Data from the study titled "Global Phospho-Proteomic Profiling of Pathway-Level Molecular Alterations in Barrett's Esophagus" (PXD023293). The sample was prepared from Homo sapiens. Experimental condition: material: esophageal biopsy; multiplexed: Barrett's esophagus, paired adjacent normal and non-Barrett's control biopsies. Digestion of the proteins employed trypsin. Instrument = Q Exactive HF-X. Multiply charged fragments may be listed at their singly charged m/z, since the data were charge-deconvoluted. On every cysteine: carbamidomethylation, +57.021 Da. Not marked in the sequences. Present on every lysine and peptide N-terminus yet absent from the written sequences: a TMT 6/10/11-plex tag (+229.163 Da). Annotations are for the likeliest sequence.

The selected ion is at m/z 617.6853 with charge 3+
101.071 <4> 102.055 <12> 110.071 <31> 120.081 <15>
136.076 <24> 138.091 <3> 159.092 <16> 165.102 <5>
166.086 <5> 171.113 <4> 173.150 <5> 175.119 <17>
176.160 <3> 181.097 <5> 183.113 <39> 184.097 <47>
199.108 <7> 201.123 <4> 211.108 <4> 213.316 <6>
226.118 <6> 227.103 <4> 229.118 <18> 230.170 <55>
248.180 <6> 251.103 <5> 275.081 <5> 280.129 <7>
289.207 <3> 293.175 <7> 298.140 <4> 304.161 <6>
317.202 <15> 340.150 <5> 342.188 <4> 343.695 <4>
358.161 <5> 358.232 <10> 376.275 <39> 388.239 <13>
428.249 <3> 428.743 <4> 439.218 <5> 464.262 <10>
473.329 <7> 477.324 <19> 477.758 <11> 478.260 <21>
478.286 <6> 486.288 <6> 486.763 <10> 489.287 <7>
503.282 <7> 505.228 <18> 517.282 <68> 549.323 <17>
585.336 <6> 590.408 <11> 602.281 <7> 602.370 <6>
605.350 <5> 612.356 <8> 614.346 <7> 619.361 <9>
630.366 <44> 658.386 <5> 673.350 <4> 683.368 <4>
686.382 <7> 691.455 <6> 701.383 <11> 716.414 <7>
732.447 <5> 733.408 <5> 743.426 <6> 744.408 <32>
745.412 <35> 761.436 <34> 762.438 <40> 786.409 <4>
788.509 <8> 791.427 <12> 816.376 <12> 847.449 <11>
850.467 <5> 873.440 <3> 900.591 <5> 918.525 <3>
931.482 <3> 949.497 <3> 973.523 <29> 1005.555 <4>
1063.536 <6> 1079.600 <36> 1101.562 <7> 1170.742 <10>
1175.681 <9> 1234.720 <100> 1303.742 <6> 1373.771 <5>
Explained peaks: y1 +K = 376.275, y2 +T = 477.324, y3 +L = 590.408, y4 +T = 691.455, y5 +P = 788.509, y9++ = 619.361, b1 +Q = 358.232, b2 +Q = 486.288, b3 +Q = 614.346, b4 +S = 701.383, b6 +FT = 949.497, b7 +N = 1063.536, b4-H2O = 683.368, b6-H2O = 931.482, immonium Q = 101.071, immonium F = 120.081, whole tag = 230.170
Ranked matches:
1) QQQSFTNPTLTK (prob. 90%)
PTMs: only the fixed ones
Calculated monoisotopic mass: 1850.0304 Da
Error: +2.0 ppm
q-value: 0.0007
Organism: Homo sapiens
Precursor neutral mass: 1850.034 Da
Residues the ladder does not order: F5-T6